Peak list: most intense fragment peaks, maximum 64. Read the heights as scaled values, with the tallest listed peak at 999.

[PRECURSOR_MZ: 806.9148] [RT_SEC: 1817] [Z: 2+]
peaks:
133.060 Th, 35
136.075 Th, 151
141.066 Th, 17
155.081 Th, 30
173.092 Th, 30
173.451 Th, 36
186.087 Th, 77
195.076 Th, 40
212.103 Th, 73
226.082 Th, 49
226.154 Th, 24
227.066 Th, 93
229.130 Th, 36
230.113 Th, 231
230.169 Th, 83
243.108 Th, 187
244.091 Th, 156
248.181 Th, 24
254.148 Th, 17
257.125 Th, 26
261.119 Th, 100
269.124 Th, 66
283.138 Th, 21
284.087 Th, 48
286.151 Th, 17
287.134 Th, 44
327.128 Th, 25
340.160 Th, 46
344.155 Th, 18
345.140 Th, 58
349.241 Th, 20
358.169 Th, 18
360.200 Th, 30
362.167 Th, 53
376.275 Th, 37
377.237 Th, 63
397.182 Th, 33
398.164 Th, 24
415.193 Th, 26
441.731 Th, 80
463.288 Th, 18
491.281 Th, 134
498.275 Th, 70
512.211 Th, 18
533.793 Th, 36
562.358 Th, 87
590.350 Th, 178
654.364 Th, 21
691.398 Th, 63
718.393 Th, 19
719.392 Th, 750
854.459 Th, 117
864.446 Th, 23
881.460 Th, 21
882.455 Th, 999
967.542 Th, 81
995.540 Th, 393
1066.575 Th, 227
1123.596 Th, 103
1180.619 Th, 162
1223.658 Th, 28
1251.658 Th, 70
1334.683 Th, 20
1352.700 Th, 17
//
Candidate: (tmt)-FNVEYIAGGATQN
Estimated probability: 0.99
Competing matches: none in contention
Modified residues: a TMT 6/10/11-plex tag on the N-terminus
Elemental formula: C69[13C]4H110N17[15N]O23
Mass error: +3.4 ppm
Explained intensity: 84%
Neutral mass: 1611.815 Da
Order taken from the database: none
Fragment ions:
133.060,y1 +N
261.119,y2 +Q
362.167,y3 +T
377.237,b1 +(tmt)-F
491.281,b2 +N
590.350,b3 +V
719.392,b4 +E
882.455,b5 +Y
995.540,b6 +I
1066.575,b7 +A
1123.596,b8 +G
1180.619,b9 +G
1251.658,b10 +A
1352.700,b11 +T
243.108,y2-H2O
244.091,y2-NH3
344.155,y3-H2O
345.140,y3-NH3
415.193,y4-H2O
864.446,b5-H2O
1334.683,b11-H2O
349.241,a1
463.288,a2
562.358,a3
691.398,a4
854.459,a5
967.542,a6
1223.658,a10
155.081,internal AT-H2O
173.092,internal AT
186.087,internal AGG
212.103,internal TQ-H2O
230.113,internal TQ
257.125,internal AGGA
287.134,internal GGAT
358.169,internal GATQ
136.075,imm Y
230.169,cleaved tag

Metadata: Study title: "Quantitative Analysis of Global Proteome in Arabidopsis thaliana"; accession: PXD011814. This one is from Arabidopsis thaliana. Sample conditions: material: seedling. The enzyme used for digestion was trypsin. Fragmentation: HCD; instrument: Q Exactive.